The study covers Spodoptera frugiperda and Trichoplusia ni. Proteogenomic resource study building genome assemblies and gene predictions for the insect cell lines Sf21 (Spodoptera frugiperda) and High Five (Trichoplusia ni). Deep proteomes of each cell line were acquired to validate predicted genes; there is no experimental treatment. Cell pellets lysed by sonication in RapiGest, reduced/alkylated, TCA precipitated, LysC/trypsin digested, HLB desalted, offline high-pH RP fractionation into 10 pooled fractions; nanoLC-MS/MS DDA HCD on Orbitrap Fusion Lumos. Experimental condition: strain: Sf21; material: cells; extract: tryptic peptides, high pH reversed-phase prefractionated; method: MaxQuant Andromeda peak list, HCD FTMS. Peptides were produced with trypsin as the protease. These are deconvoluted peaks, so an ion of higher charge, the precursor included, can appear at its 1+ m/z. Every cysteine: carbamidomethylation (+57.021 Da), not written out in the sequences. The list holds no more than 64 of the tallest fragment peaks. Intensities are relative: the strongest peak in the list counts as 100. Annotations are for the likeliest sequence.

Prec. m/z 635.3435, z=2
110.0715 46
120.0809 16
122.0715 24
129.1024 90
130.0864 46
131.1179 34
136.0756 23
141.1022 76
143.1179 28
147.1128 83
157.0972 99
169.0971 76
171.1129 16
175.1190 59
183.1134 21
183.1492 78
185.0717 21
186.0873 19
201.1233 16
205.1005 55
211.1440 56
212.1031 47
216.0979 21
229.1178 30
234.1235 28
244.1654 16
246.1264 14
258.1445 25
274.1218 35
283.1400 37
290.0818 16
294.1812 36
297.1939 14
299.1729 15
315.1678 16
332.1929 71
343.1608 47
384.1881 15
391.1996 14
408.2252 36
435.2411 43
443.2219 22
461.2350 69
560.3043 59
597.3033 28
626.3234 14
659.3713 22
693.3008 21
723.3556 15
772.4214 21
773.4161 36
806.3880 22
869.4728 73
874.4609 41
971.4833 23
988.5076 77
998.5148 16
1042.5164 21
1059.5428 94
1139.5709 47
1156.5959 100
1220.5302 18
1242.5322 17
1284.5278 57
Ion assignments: y11 = 1156.5959; y10 = 1059.5428; y1-H2O = 129.1024; y1 = 147.1128; a2 = 183.1492; y9 = 988.5076; y3 = 332.1929; y4 = 461.2350; y5 = 560.3043; b2 = 211.1440; y11-NH3 = 1139.5709; y1-NH3 = 130.0864; y8 = 874.4609; PAN internal = 283.1400; y7 = 773.4161; PANTNV internal = 597.3033; y2-NH3 = 258.1445; y9-NH3 = 971.4833; y6 = 659.3713; y4-H2O = 443.2219; y10-NH3 = 1042.5164; y3-NH3 = 315.1678; PANT internal = 384.1881
Leading candidate: LPANTNVVEGQK (99%)
Mods: none; Theoretical neutral mass: 1268.6725 Da; Explained intensity: 47%; Bond coverage: 10 of 11; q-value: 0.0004; From protein: Basigin (LOC118265889, A0A9R0CZL7); Protein's organism: Spodoptera frugiperda; Order not shown by the fragments: G10-Q11